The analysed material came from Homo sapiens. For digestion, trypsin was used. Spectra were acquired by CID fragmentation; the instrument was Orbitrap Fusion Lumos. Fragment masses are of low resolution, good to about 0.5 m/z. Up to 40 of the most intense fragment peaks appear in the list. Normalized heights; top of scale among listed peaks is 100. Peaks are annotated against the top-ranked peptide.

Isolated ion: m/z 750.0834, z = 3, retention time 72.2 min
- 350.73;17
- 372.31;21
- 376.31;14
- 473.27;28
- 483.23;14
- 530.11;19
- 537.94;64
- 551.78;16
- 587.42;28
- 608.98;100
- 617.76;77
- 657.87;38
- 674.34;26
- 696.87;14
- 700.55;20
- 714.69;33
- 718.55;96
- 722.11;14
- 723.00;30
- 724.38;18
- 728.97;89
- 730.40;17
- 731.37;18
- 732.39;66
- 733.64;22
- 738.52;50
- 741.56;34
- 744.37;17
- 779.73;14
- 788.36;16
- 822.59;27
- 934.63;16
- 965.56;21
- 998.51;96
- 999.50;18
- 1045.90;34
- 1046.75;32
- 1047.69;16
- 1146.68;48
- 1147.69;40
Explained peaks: b2++ = 350.73, y1+ = 376.31, y2+ = 473.27, b4++ = 483.23, b5++ = 551.78, y4+ or b1+ = 587.42, b7++ = 657.87, y5+ = 674.34, b2+ = 700.55, b8++ = 714.69, parent-H2O+++ = 744.37, b9++ = 788.36, b10-H2O++ or y13-H2O++ = 822.59, y7+ = 934.63, b4+ = 965.56, y9+ = 1146.68, y9+ 13C = 1147.69
Candidate peptides:
1. [TMT6plex]-K[TMT6plex]IC[Trioxidation]NHPDLFSGGPK[TMT6plex] [85%]
Modified residues: a TMT 6/10/11-plex tag on the N-terminus, a TMT 6/10/11-plex tag on K1, trioxidation on C3 and a TMT 6/10/11-plex tag on K14
Elemental formula: C91[13C]12H165N22[15N]3O28S
Theoretical neutral mass: 2247.2290 Da
Precursor error: -0.3 ppm
Explained intensity: 31%
Bonds covered: 8 of 13
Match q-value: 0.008
Protein: DNA excision repair protein ERCC-6 (ERCC6, Q03468)
Protein's organism: Homo sapiens
Precursor neutral mass: 2247.228 Da
Order taken from the database: K1-I2, C3-N4, P6-D7, S10-G12